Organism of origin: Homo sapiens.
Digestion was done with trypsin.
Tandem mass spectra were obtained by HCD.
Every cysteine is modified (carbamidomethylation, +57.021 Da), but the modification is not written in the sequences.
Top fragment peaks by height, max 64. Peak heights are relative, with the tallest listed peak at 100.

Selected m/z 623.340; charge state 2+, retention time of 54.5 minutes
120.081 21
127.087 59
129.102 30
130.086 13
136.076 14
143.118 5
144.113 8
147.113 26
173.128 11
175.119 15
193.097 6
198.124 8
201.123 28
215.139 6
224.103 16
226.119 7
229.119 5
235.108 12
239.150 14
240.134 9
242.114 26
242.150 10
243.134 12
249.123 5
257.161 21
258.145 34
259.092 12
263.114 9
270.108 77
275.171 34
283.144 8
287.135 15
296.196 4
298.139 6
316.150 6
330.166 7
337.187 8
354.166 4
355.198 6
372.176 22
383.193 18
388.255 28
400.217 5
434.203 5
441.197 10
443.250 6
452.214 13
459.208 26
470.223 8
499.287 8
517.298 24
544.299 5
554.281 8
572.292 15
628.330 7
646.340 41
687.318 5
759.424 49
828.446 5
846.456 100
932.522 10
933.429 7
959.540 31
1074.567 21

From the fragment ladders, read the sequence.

The neutral mass of the precursor (m/z 623.340, 2+) is 1244.665 Da.

y series, read from the C-terminus, starting from water plus a proton (19.018):
y1 147.113: +128.095 = K
y2 275.171: +128.058 = Q
y3 388.255: +113.084 = L/I
y4 517.298: +129.043 = E
y5 646.340: +129.042 = E
y6 759.424: +113.084 = L/I
y7 846.456: +87.032 = S
y8 959.540: +113.084 = L/I
y9 1074.567: +115.027 = D
Spacing between the final y ion and MH+: 171.11 = K with the terminal +43.01

b ladder from the N-terminus, baseline proton = 1.007:
b ion 287.135: +286.128 = a gap that this step does not resolve
b ion 400.217: +113.082 = L/I

The matched peptide reads (carb)-KDLSLEEIQK and has a calculated mass of 1244.661 Da. Caveat: nothing in these steps tells L from I.

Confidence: fairly confident, 95%
Assigned peaks: {"129.102": "y1-H2O", "130.086": "y1-NH3", "144.113": "a1", "147.113": "y1", "173.128": "LS-CO internal", "201.123": "LS internal", "215.139": "LE-CO internal", "229.119": "DL internal", "242.150": "IQ internal", "243.134": "LE internal", "257.161": "y2-H2O", "258.145": "y2-NH3", "259.092": "EE internal", "270.108": "b2-NH3", "275.171": "y2", "287.135": "b2", "298.139": "DLS-H2O internal", "316.150": "DLS internal", "330.166": "SLE internal", "354.166": "LEE-H2O internal", "372.176": "LEE internal", "383.193": "b3-NH3", "388.255": "y3", "400.217": "b3", "443.250": "LSLE internal", "459.208": "SLEE internal", "470.223": "b4-NH3", "499.287": "y4-H2O", "517.298": "y4", "628.330": "y5-H2O", "646.340": "y5", "759.424": "y6", "828.446": "y7-H2O", "846.456": "y7", "959.540": "y8", "1074.567": "y9"}